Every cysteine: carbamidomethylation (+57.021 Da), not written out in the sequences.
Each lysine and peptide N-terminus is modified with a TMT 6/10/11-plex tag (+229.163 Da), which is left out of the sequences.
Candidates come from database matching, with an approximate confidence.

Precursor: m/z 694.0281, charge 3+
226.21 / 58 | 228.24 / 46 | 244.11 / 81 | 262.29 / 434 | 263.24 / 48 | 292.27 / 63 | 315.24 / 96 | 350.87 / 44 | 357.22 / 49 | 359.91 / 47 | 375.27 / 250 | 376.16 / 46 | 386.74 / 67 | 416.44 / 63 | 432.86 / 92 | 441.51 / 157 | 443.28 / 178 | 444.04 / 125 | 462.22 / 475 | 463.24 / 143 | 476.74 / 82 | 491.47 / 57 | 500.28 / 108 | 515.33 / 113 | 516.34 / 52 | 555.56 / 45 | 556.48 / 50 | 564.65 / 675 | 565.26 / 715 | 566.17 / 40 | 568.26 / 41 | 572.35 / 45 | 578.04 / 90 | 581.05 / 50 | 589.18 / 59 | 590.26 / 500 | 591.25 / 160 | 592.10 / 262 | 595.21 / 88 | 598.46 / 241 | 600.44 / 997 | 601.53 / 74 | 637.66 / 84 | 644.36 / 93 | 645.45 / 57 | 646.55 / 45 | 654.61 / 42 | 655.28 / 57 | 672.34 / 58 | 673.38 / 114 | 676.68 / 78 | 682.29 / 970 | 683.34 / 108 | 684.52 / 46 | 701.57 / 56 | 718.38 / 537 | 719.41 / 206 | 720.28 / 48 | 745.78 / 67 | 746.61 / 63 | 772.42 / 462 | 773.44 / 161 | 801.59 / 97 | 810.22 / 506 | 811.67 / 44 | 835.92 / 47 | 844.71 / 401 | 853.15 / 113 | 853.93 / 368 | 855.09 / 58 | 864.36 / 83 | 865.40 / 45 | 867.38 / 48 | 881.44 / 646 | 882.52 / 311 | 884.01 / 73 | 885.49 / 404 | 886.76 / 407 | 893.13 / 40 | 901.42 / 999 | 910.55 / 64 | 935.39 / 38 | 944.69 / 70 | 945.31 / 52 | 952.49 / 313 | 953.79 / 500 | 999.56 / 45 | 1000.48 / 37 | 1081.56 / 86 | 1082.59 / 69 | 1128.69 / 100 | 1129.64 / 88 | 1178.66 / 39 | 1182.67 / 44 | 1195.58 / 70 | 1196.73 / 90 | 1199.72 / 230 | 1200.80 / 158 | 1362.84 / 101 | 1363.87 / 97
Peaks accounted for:
262.29  y2
375.27  y3
462.22  y4
590.26  y5
718.38  y6
881.44  y7
441.51  y7^2+
952.49  y8
476.74  y8^2+
1081.56  y9
1195.58  y10
598.46  y10^2+
515.33  b2
644.36  b3
772.42  b4
885.49  b5
443.28  b5^2+
999.56  b6
500.28  b6^2+
1128.69  b7
565.26  b7^2+
1199.72  b8
600.44  b8^2+
682.29  b9^2+
810.22  b11^2+
953.79  b14^2+
244.11  y2-H2O
357.22  y3-H2O
572.35  y5-H2O
844.71  b12-H2O^2+
376.16  y3 isotope
463.24  y4 isotope
516.34  b2 isotope
591.25  y5 isotope
719.41  y6 isotope
773.44  b4 isotope
882.52  y7 isotope
1082.59  y9 isotope
1129.64  b7 isotope
1200.80  b8 isotope
Ranking:
- WVEQINEAYQQSISR - confident, 99%
Elemental formula: C89[13C]4H143N24[15N]O29
Monoisotopic mass: 2079.0588 Da
Precursor error: +1.8 ppm
Bonds covered: 13 of 14
Organism: Paratrimastix pyriformis
Neutral mass: 2079.062 Da
Residues whose order the peaks leave open: W1-V2

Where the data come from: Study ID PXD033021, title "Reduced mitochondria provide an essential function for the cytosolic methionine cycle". The specimen is from Paratrimastix pyriformis. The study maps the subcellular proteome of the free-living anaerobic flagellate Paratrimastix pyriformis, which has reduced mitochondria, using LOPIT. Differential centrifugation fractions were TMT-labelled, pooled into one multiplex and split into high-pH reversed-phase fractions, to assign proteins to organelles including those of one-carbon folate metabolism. Recorded for this sample: material: cells; tmt channels: differential centrifugation subcellular fractions (LOPIT). The digest was prepared with trypsin. How were the spectra acquired? On Orbitrap Fusion, using CID. Fragment tolerance: 0.5 m/z.